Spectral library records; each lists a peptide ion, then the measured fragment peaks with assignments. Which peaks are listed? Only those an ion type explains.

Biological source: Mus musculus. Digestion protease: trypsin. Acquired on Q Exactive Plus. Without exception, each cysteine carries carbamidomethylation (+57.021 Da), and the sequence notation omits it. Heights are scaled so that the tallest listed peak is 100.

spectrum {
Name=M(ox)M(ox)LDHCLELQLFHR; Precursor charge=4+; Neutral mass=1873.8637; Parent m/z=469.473
peak_mz	height %	assignment
133.043	13	imm. C(cam)
156.592	3	y2^2
158.092	4	y1-17
175.119	61	y1
215.138	11	int LE-28
225.123	8	int LE-18
230.126	8	y3^2
231.077	5	b2-64
242.149	9	int LQ
243.132	12	int LE
253.093	6	int DH
261.157	8	int LF
285.133	7	int FH
286.667	3	y4^2
294.165	8	y2-18
295.077	7	b2
295.149	9	y2-17
312.177	59	y2
403.162	3	int CLE
407.239	2	y6^2
410.642	8	b6^2
442.218	3	y3-17
459.245	100	y3
463.249	9	y7-17^2
523.191	6	b4
531.706	12	b8^2
555.301	4	y4-17
572.328	75	y4
683.360	23	y5-17
700.388	27	y5
796.439	3	y6-17
813.471	10	y6
942.516	9	y7
998.405	7	b8-64
1062.403	11	b8
}
Confidence: confident, 99%

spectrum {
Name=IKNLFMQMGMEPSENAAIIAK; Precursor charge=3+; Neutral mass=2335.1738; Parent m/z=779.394
peak_mz	height %	assignment
200.139	7	y2-18
201.123	36	y2-17
218.150	24	y2
331.234	28	y3
407.177	6	int FMQ
444.322	7	y4
507.285	37	y10^2
515.353	16	y5
570.250	20	int PSENAA
586.395	6	y6
700.426	18	y7
829.476	26	y8
916.505	31	y9
1013.562	100	y10
1063.541	18	b9
1142.605	17	y11
1194.577	20	b10
1323.618	7	b11
}
Confidence: fairly confident, 90%

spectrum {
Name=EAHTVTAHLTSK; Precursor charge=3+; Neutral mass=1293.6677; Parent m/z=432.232
peak_mz	height %	assignment
102.055	18	a1
110.072	100	imm. H
129.102	65	y1-18
130.086	28	y1-17
147.113	37	y1
173.093	11	a2
183.076	5	b2-18
201.087	5	b2
216.135	5	y2-18
234.145	24	y2
293.171	7	y5^2
320.136	7	b3-18
335.191	15	y3
338.147	5	b3
448.276	14	y4
520.253	6	b5-18
585.340	5	y5
692.336	10	b7-18
757.423	10	y7
}
Confidence: fairly confident, 90%

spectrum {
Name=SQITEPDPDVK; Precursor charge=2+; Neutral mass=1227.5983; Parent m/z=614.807
peak_mz	height %	assignment
86.097	50	imm. L/I
101.072	9	imm. Q
102.055	10	imm. E
129.102	34	y1-18
130.086	10	y1-17
147.113	23	y1
199.072	11	b2-17
216.098	100	b2
246.181	25	y2
312.156	9	b3-17
329.182	12	b3
412.218	3	b4-18
425.166	12	int PDPD
458.261	64	y4
670.341	42	y6
781.371	6	y7-18
900.428	30	y8
1013.513	21	y9
}
Confidence: confident, 99%